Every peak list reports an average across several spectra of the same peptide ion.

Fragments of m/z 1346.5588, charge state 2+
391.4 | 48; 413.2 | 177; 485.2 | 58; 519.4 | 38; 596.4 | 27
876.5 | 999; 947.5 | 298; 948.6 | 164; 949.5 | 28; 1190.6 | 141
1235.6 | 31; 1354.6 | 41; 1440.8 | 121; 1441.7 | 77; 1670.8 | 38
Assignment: QAFTALETC[Carbamidomethyl]DDSYNEAPSSEDWR
Chance of being right: 90%
Other candidates: none
Modified residues: carbamidomethylation on C9; Elemental formula: C113H162N30O45S; Calculated mass: 2691.1031 Da; Intensity explained: 83%; Order taken from the database: Q1-A5, L6-C9, S12-Y13, N14-E15, P17-R23
Fragment annotation:
391.4 | 48 "unknown"; 413.2 | 177 "unknown"; 485.2 | 58 "unknown"; 519.4 | 38 "b5"; 596.4 | 27 "unknown"
876.5 | 999 "y7"; 947.5 | 298 "y8"; 948.6 | 164 "y8 13C"; 949.5 | 28 "unknown"; 1190.6 | 141 "y10"
1235.6 | 31 "b11-17"; 1354.6 | 41 "unknown"; 1440.8 | 121 "y12"; 1441.7 | 77 "y12 13C"; 1670.8 | 38 "y14"

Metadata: Origin (species): Zea mays. These are HCD spectra. Fragment tolerance: 0.5 m/z.